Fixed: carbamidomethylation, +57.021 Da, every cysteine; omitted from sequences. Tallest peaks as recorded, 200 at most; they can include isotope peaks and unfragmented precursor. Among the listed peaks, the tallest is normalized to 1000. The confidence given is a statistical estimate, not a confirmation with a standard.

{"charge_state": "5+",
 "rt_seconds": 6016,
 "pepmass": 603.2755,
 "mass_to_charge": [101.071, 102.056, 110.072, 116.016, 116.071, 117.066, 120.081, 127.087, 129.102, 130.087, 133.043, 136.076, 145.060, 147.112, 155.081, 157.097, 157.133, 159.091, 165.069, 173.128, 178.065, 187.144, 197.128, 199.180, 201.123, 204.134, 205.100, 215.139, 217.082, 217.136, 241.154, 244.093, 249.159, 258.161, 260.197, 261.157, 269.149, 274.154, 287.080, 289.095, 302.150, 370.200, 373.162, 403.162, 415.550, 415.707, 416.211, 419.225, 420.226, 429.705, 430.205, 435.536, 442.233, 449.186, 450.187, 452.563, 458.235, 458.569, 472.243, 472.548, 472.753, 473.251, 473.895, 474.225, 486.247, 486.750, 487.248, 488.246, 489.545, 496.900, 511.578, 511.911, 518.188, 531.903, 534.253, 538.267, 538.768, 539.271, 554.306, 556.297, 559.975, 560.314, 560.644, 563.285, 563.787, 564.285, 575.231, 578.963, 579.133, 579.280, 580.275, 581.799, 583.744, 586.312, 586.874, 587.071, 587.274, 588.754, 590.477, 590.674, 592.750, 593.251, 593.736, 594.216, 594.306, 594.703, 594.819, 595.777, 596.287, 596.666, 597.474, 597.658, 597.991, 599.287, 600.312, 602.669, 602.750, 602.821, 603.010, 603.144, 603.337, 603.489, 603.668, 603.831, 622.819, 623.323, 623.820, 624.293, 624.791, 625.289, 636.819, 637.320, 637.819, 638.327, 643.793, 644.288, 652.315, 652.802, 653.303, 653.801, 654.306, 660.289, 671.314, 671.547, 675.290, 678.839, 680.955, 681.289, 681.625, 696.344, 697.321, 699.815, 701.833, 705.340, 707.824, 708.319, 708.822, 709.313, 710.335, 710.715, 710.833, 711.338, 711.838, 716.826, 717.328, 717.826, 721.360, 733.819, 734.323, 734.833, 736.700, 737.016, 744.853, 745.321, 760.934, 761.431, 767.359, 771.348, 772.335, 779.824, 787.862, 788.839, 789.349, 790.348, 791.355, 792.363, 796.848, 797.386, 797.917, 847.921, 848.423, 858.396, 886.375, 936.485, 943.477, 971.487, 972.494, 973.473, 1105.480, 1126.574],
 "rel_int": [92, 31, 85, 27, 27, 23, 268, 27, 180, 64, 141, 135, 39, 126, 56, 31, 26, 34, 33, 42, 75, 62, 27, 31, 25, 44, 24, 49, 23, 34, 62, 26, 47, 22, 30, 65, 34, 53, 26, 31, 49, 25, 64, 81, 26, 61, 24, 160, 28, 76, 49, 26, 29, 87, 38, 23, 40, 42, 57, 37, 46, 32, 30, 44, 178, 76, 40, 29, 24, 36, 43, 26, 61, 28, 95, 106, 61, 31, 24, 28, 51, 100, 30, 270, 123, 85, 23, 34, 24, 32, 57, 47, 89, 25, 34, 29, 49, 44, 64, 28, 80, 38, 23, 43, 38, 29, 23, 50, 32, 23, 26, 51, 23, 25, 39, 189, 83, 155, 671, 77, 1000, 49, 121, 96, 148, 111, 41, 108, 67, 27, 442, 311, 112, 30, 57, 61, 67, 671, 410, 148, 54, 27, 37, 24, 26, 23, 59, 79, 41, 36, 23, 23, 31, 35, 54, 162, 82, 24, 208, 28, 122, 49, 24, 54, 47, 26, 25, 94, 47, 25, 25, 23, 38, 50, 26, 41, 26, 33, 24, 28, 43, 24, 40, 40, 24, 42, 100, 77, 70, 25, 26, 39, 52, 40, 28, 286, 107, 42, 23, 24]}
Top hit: GSCFHRIIPGFMCQGGDFTRPNGTGDK [fairly confident, 90%]
Calculated monoisotopic mass: 3011.3589 Da | Bond coverage: 7 of 26 | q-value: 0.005 | Precursor neutral mass: 3011.341 Da | Residues whose order the peaks leave open: G1-S2, C3-R6, P9-G10, M12-D26
Interpreted peaks: y13-NH3²⁺ 652.80; b11²⁺ 636.82; y13-NH3²⁺ isotope 653.30; b11²⁺ isotope 637.32; b8 971.49; b10²⁺ 563.29; immonium F 120.08; y1-H2O 129.10; b8²⁺ 486.25; y13-NH3²⁺ 2nd isotope 653.80; immonium C(cam) 133.04; y1 147.11; b10²⁺ isotope 563.79; b11²⁺ 2nd isotope 637.82; y12-NH3²⁺ 624.29; b8 isotope 972.49; y10-NH3²⁺ 538.27; y15-NH3²⁺ 796.85; immonium Q 101.07; b10²⁺ 2nd isotope 564.29; immonium H 110.07; b8²⁺ isotope 486.75; b7²⁺ 429.71; y12-NH3²⁺ isotope 624.79; y1-NH3 130.09; b6²⁺ 373.16; y10-NH3²⁺ isotope 538.77; y14-NH3²⁺ 716.83; y13-NH3²⁺ 3rd isotope 654.31; y11-NH3²⁺ 595.78; b6 745.32; b7²⁺ isotope 430.21; int PGF 302.15; a6 717.33; b8²⁺ 2nd isotope 487.25; b2 145.06; b7 858.40; y10-NH3²⁺ 2nd isotope 539.27; b11²⁺ 3rd isotope 638.33; y12-NH3²⁺ 2nd isotope 625.29; b3-H2O 287.08; a2 117.07

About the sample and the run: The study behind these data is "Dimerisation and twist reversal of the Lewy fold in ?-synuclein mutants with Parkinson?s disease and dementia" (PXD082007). Sampled organism(s): Homo sapiens. Recorded for this sample: material: brain; extract: sarkosyl-insoluble fraction; clinical group: Parkinson's disease; method: label-free LC-MS/MS, Q Exactive Plus. Protease for the digest: trypsin. Ion dissociation was performed by HCD.